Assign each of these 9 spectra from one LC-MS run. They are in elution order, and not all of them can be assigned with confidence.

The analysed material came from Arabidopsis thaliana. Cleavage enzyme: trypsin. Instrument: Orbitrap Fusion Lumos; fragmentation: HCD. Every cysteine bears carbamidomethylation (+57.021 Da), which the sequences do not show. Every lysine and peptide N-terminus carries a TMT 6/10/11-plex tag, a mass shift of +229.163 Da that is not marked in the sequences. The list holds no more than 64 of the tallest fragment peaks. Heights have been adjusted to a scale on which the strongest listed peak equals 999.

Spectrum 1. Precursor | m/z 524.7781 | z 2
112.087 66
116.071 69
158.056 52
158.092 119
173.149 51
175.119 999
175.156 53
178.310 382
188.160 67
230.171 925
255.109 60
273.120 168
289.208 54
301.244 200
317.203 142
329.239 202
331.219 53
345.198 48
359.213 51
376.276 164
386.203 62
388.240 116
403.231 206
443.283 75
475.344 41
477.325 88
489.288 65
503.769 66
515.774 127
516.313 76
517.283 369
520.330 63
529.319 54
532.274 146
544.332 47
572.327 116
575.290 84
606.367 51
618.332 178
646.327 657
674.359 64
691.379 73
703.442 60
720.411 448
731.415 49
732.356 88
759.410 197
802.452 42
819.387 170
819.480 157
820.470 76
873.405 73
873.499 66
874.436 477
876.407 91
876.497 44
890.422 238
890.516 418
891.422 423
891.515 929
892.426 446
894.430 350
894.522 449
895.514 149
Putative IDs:
1) SAEELDR (leaning, 80%)
Peak assignments: 112.09 = R-17 immonium, 158.09 = y_1-17, 175.12 = y_1, 230.17 = tag ion, 273.12 = y_2-17, 289.21 = a_1, 317.20 = b_1, 386.20 = y_3-17, 388.24 = b_2, 403.23 = y_3, 489.29 = a_3, 515.77 = precursor-18^2+, 517.28 = b_3, 532.27 = y_4, 618.33 = a_4, 646.33 = b_4, 731.42 = a_5, 732.36 = y_6, 759.41 = b_5, 874.44 = b_6

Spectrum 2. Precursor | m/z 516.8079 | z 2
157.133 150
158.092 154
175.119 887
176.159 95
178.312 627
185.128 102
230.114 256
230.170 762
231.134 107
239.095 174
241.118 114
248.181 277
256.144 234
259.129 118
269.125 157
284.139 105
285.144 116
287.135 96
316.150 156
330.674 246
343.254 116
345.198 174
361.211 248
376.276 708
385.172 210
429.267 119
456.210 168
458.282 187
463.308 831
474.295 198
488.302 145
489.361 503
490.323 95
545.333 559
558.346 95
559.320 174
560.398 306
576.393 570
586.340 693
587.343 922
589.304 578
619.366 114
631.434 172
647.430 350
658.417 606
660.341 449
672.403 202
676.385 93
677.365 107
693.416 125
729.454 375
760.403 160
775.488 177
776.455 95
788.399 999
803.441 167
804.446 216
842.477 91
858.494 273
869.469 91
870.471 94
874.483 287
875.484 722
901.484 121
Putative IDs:
1) MLALAER (fairly confident, 85%)
Formula: C42[13C]4H82N11[15N]O12S | Calculated monoisotopic mass: 1031.6000 Da | Precursor error: +1.2 ppm | Share of listed intensity explained: 24% | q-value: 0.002
Peak assignments: 158.09 = y_1-17, 175.12 = y_1, 230.17 = tag ion, 287.14 = y_2-17, 361.21 = b_1, 474.30 = b_2, 545.33 = b_3, 559.32 = y_5, 658.42 = b_4, 672.40 = y_6, 729.45 = b_5, 858.49 = b_6
Likely co-fragmented peptide: ETEAQLALSK, 3+, precursor 516.64. Ions: 376.28 = y_1, 463.31 = y_2, 576.39 = y_3, 589.30 = b_3, 647.43 = y_4, 660.34 = b_4, 788.40 = b_5, 901.48 = b_6

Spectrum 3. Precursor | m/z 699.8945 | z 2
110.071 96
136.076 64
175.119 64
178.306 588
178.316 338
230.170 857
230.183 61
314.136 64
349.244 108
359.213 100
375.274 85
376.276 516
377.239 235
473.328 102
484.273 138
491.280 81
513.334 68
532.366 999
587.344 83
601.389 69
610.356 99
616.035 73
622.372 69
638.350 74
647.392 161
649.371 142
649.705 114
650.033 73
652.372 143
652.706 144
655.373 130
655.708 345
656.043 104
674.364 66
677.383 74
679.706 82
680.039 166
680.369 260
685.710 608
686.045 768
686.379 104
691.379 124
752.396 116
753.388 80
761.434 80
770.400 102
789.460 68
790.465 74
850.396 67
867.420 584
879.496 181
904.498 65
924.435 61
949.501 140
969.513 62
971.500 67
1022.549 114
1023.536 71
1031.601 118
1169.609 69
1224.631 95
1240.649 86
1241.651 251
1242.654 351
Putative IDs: none found

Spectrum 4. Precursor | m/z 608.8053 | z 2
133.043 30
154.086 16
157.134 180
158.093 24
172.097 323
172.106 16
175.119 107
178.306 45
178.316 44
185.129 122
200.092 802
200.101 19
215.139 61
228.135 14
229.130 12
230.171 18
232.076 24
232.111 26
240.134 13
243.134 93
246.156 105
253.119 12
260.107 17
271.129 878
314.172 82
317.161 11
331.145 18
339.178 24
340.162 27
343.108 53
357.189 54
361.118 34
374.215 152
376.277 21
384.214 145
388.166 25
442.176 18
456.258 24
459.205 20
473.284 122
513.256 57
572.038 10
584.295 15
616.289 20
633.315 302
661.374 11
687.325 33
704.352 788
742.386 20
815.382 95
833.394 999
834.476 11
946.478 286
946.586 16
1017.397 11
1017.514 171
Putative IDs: none found

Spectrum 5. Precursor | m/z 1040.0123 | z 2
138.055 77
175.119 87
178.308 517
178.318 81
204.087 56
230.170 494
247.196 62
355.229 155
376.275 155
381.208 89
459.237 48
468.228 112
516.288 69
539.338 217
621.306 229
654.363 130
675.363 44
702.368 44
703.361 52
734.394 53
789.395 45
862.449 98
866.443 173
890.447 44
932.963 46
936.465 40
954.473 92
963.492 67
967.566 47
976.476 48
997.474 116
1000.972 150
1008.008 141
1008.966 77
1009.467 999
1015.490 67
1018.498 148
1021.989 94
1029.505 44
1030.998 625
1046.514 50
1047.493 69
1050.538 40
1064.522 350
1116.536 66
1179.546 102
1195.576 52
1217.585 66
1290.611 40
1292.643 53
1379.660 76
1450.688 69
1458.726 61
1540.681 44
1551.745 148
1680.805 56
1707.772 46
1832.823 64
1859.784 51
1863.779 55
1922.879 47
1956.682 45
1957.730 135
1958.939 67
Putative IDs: unidentified

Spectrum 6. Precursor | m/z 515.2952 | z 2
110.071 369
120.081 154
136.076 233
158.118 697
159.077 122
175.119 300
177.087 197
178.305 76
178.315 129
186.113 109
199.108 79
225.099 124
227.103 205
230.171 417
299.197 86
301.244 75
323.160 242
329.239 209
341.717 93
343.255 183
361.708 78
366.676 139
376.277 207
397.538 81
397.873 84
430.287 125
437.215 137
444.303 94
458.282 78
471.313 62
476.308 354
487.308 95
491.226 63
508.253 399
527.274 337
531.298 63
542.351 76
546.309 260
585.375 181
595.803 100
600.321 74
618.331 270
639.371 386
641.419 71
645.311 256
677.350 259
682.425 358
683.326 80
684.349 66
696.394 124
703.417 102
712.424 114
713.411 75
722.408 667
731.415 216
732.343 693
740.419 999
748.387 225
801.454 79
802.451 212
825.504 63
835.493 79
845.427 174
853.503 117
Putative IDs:
1) VFYTIAS (tentative, 50%)
Peak assignments: 120.08 = F immonium, 136.08 = Y immonium, 159.08 = y_2-18, 177.09 = y_2, 230.17 = tag ion, 301.24 = a_1, 329.24 = b_1, 476.31 = b_2, 639.37 = b_3, 712.42 = a_4, 722.41 = b_4-18, 740.42 = b_4, 825.50 = a_5, 835.49 = b_5-18, 853.50 = b_5

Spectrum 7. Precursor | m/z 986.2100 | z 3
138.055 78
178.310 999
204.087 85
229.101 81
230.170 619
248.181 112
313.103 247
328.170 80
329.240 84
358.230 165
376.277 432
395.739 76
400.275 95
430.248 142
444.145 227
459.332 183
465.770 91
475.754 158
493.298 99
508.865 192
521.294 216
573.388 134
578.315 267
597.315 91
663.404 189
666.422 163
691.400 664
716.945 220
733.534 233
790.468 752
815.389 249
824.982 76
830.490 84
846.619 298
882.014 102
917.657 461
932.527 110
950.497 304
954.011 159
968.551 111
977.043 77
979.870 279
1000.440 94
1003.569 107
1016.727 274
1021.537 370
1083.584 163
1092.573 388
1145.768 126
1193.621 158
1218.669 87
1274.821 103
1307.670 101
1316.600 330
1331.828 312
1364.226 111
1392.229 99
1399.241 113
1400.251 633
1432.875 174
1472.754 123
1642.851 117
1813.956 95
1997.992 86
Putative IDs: no reliable match

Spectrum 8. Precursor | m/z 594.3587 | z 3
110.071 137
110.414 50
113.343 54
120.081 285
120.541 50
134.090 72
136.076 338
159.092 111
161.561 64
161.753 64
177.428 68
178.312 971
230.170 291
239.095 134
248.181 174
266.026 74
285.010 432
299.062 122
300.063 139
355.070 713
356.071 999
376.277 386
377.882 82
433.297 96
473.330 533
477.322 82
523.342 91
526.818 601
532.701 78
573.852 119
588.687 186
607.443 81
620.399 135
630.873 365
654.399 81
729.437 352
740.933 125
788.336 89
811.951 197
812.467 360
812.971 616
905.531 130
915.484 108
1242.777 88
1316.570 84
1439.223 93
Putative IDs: unidentified

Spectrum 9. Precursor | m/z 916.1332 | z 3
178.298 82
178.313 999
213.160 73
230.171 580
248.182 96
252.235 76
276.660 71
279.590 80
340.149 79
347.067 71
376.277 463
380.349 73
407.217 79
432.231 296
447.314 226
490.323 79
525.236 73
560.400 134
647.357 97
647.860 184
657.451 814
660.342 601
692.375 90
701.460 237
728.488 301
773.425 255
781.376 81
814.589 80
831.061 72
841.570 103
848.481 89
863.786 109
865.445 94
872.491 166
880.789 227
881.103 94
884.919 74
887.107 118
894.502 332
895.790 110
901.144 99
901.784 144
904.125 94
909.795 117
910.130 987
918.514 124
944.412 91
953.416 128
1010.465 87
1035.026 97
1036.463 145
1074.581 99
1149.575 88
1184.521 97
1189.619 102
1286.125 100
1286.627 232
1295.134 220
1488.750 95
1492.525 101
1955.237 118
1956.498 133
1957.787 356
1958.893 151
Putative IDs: unknown